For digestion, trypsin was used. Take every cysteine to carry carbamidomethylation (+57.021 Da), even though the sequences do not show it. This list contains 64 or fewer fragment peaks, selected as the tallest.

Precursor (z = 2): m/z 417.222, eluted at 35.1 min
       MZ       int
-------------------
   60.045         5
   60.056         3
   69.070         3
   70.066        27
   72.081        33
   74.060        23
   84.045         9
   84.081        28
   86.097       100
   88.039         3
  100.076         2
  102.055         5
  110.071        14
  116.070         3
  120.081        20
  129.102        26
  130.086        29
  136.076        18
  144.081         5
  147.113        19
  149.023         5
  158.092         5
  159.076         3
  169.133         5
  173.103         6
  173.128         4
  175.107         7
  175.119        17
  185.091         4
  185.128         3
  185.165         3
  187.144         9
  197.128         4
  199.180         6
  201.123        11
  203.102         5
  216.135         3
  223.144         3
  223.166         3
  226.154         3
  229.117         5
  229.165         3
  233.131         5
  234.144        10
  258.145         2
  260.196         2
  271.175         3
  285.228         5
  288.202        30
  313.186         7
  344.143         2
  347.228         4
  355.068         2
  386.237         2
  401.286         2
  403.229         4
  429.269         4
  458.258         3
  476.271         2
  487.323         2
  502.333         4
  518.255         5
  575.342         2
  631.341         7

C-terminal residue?
Arginine, symbol R.

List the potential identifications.
TTIDDLR
Probability: 99%

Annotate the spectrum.
a1 at 74.060, imm L/I at 86.097, imm D at 88.039, y1-NH3 at 158.092, a2 at 175.107, y1 at 175.119, b2-H2O at 185.091, b2 at 203.102, y2-NH3 at 271.175, y2 at 288.202, internal-IDD at 344.143, y3 at 403.229, y4 at 518.255, y5 at 631.341

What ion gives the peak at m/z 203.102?
The m/z 203.102 peak is b2, meaning the first 2 residues (TT), charge 1+.

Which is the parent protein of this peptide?
Putative serine/arginine rich splicing factor (G4VBT2), residues 26 to 32.